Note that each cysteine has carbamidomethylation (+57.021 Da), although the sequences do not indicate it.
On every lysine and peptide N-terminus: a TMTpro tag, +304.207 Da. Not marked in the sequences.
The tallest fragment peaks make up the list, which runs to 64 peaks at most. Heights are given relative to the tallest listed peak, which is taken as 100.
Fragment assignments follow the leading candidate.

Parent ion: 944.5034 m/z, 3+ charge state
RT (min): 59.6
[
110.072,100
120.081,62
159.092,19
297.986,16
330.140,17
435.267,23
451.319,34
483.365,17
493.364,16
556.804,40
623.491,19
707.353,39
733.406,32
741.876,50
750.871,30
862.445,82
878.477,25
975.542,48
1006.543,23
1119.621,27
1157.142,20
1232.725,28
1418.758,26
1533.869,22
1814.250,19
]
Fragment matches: 110.072 Imm-H, 862.445 b5, 741.876 b10-H2O²⁺, 975.542 b6, 556.804 b7²⁺, 707.353 b9²⁺, 733.406 b4, 750.871 b10²⁺, 1232.725 y11, 1119.621 y10, 878.477 y8, 1006.543 y9, 159.092 Imm-W
Suggested sequence: LAEDEIHWDSVIIQASTMIISR (90%)
Modified residues: only the fixed ones | Chemical formula: C119[13C]7H204N30[15N]2O39S | Calculated mass: 2830.4860 Da | Share of listed intensity explained: 65% | Cleavages seen: 10 of 21

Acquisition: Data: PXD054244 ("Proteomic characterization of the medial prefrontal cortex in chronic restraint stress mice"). Taxon: Mus musculus. Conditions of this sample: material: medial prefrontal cortex. Proteolysis was carried out with trypsin. Data acquired on Orbitrap Fusion Lumos.